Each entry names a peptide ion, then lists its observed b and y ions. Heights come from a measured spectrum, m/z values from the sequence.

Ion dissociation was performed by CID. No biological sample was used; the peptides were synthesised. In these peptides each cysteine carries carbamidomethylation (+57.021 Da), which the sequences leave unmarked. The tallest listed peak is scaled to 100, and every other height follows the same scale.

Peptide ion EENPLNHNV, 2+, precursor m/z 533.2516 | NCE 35
(232.129, 3) y2
(242.119, 2) y4 2+
(259.092, 13) b2
(298.661, 1) y5 2+
(347.188, 21) y6 2+
(369.188, 21) y3
(373.135, 11) b3
(404.209, 36) y7 2+
(468.730, 2) y8 2+
(470.188, 1) b4
(474.712, 12) b8 2+
(483.231, 59) y4
(583.272, 5) b5
(596.315, 6) y5
(693.368, 100) y6
(697.315, 4) b6
(807.411, 30) y7
(834.374, 2) b7
(936.453, 1) y8
(948.417, 2) b8

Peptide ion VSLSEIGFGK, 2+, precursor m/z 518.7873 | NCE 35
(147.113, 1) y1
(187.108, 20) b2
(204.134, 10) y2
(300.192, 3) b3
(325.679, 1) y6 2+
(351.203, 15) y3
(369.195, 4) y7 2+
(387.224, 7) b4
(408.224, 34) y4
(425.737, 42) y8 2+
(469.253, 4) y9 2+
(629.350, 9) b6
(650.351, 28) y6
(686.372, 6) b7
(737.383, 86) y7
(833.440, 8) b8
(850.467, 100) y8
(890.462, 2) b9
(937.499, 32) y9

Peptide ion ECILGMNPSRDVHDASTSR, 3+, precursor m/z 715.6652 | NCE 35
(262.151, 1) y2
(290.081, 7) b2
(363.199, 1) y3
(387.180, 19) y7 2+
(403.165, 7) b3
(436.715, 38) y8 2+
(450.231, 4) y4
(494.228, 1) y9 2+
(516.249, 2) b4
(521.268, 26) y5
(572.279, 1) y10 2+
(573.270, 3) b5
(579.773, 1) b10 2+
(615.795, 3) y11 2+
(636.295, 30) y6
(637.287, 12) b11 2+
(664.321, 30) y12 2+
(704.311, 25) b6
(721.343, 10) y13 2+
(755.350, 4) b13 2+
(773.354, 19) y7
(786.863, 14) y14 2+
(812.864, 7) b14 2+
(815.374, 100) y15 2+
(818.354, 2) b7
(848.383, 3) b15 2+
(871.916, 76) y16 2+
(872.422, 76) y8
(915.406, 1) b8
(928.458, 44) y17 2+
(942.422, 1) b17 2+
(985.938, 1) b18 2+
(987.449, 2) y9
(1002.438, 1) b9
(1158.539, 1) b10
(1230.582, 1) y11
(1273.566, 8) b11
(1327.635, 1) y12
(1372.635, 3) b12

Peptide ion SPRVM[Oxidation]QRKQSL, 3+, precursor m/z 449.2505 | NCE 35
(132.102, 4) y1
(171.100, 1) b3 2+
(185.092, 1) b2
(219.134, 22) y2
(294.152, 4) b5 2+
(316.198, 1) y5 2+
(341.193, 6) b3
(347.193, 6) y3
(358.181, 3) b6 2+
(380.227, 4) y6 2+
(436.232, 13) b7 2+
(453.745, 1) y7 2+
(475.287, 3) y4
(500.279, 51) b8 2+
(503.279, 6) y8 2+
(564.309, 100) b9 2+
(581.330, 5) y9 2+
(587.297, 3) b5
(607.825, 50) b10 2+
(629.856, 5) y10 2+
(631.389, 2) y5
(715.356, 1) b6
(759.447, 1) y6
(871.457, 1) b7

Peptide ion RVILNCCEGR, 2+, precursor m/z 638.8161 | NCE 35
(232.140, 60) y2
(256.177, 18) b2
(341.126, 20) y5 2+
(361.183, 4) y3
(369.261, 30) b3
(454.689, 25) y7 2+
(458.728, 13) b7 2+
(482.345, 40) b4
(511.231, 23) y8 2+
(521.214, 22) y4
(523.250, 27) b8 2+
(596.388, 100) b5
(681.244, 10) y5
(756.419, 23) b6
(795.287, 14) y6
(908.371, 36) y7
(916.449, 17) b7
(1021.455, 28) y8
(1045.492, 96) b8
(1102.513, 39) b9
(1120.524, 31) y9

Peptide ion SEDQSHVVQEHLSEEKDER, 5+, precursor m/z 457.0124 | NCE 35
(175.119, 9) y1
(183.099, 1) y4 3+
(210.098, 1) y3 2+
(217.082, 92) b2
(226.114, 5) y5 3+
(269.128, 1) y6 3+
(274.145, 7) y4 2+
(298.138, 1) y7 3+
(304.162, 52) y2
(332.109, 9) b3
(335.833, 4) y8 3+
(338.667, 100) y5 2+
(342.633, 8) b6 2+
(381.519, 16) y9 3+
(392.167, 4) b7 2+
(419.188, 29) y3
(424.534, 6) y10 3+
(426.190, 11) b11 3+
(446.704, 41) y7 2+
(460.167, 1) b4
(463.885, 1) b12 3+
(467.220, 4) y11 3+
(492.895, 5) b13 3+
(500.243, 7) y12 3+
(503.246, 27) y8 2+
(505.731, 2) b9 2+
(533.265, 39) y13 3+
(535.909, 37) b14 3+
(547.199, 8) b5
(547.283, 8) y4
(570.252, 4) b10 2+
(571.775, 16) y9 2+
(578.924, 29) b15 3+
(578.952, 29) y14 3+
(607.962, 70) y15 3+
(621.622, 4) b16 3+
(636.297, 10) y10 2+
(638.781, 4) b11 2+
(659.964, 1) b17 3+
(676.326, 1) y5
(684.258, 2) b6
(688.991, 2) y17 3+
(695.323, 37) b12 2+
(700.326, 10) y11 2+
(738.839, 3) b13 2+
(749.860, 6) y12 2+
(783.327, 1) b7
(799.394, 5) y13 2+
(803.361, 3) b14 2+
(805.369, 1) y6
(867.882, 2) b15 2+
(867.924, 2) y14 2+
(882.395, 1) b8
(892.401, 1) y7
(911.440, 1) y15 2+
(931.929, 1) b16 2+
(975.469, 1) y16 2+
(989.443, 1) b17 2+
(1005.485, 1) y8
(1010.454, 1) b9
(1053.964, 1) b18 2+
(1139.496, 1) b10
(1142.544, 1) y9

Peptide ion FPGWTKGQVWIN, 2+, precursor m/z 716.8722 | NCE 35
(245.128, 2) b2
(246.145, 6) y2
(302.150, 2) b3
(359.190, 1) b6 2+
(422.737, 1) y7 2+
(432.224, 7) y3
(451.730, 1) b8 2+
(473.261, 1) y8 2+
(488.229, 8) b4
(501.264, 2) b9 2+
(531.293, 2) y4
(566.301, 1) y9 2+
(589.277, 4) b5
(594.303, 23) b10 2+
(594.812, 13) y10 2+
(643.338, 16) y11 2+
(650.846, 100) b11 2+
(659.351, 1) y5
(717.372, 1) b6
(774.393, 2) b7
(844.468, 4) y7
(902.452, 10) b8
(945.515, 14) y8
(1001.520, 39) b9
(1131.595, 2) y9
(1187.600, 29) b10
(1188.616, 23) y10
(1285.669, 1) y11
(1300.684, 5) b11

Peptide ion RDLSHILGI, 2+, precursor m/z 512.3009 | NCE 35
(189.123, 3) y2
(236.629, 1) b4 2+
(272.135, 1) b2
(276.679, 1) y5 2+
(302.207, 12) y3
(305.159, 40) b5 2+
(320.195, 1) y6 2+
(361.701, 100) b6 2+
(376.737, 1) y7 2+
(385.219, 1) b3
(415.292, 3) y4
(418.243, 89) b7 2+
(434.250, 1) y8 2+
(446.754, 74) b8 2+
(472.251, 4) b4
(552.350, 2) y5
(609.310, 47) b5
(639.382, 1) y6
(722.394, 45) b6
(752.466, 1) y7
(835.478, 3) b7
(867.493, 1) y8
(892.500, 1) b8

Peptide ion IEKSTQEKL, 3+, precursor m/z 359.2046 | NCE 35
(132.102, 1) y1
(186.118, 1) b3 2+
(195.123, 1) y3 2+
(243.134, 8) b2
(259.153, 1) y4 2+
(260.197, 1) y2
(280.158, 1) b5 2+
(309.676, 1) y5 2+
(344.187, 5) b6 2+
(353.193, 8) y6 2+
(371.229, 2) b3
(389.239, 3) y3
(408.709, 5) b7 2+
(417.240, 42) y7 2+
(458.261, 1) b4
(472.756, 40) b8 2+
(481.761, 100) y8 2+
(517.298, 2) y4
(559.309, 1) b5
(618.346, 1) y5
(687.367, 1) b6
(705.378, 3) y6
(816.410, 1) b7

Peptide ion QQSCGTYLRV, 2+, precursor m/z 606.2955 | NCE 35
(257.124, 12) b2
(274.187, 66) y2
(326.195, 10) y5 2+
(344.156, 12) b3
(387.271, 53) y3
(434.721, 11) y7 2+
(478.237, 38) y8 2+
(504.187, 11) b4
(542.266, 19) y9 2+
(547.756, 45) b9 2+
(550.335, 100) y4
(561.209, 17) b5
(651.382, 14) y5
(662.256, 4) b6
(708.404, 74) y6
(825.320, 3) b7
(868.435, 23) y7
(938.404, 6) b8
(955.467, 49) y8
(1083.525, 1) y9

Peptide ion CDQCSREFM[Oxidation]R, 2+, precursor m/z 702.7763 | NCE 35
(276.065, 2) b2
(322.154, 1) y2
(377.687, 1) y5 2+
(404.123, 4) b3
(404.147, 4) b6 2+
(421.203, 1) y6 2+
(469.223, 8) y3
(501.218, 1) y7 2+
(564.154, 3) b4
(565.247, 100) y8 2+
(598.265, 5) y4
(622.761, 2) y9 2+
(651.186, 54) b5
(807.287, 3) b6
(841.398, 1) y6
(936.330, 7) b7
(1001.429, 2) y7
(1083.398, 3) b8
(1230.434, 5) b9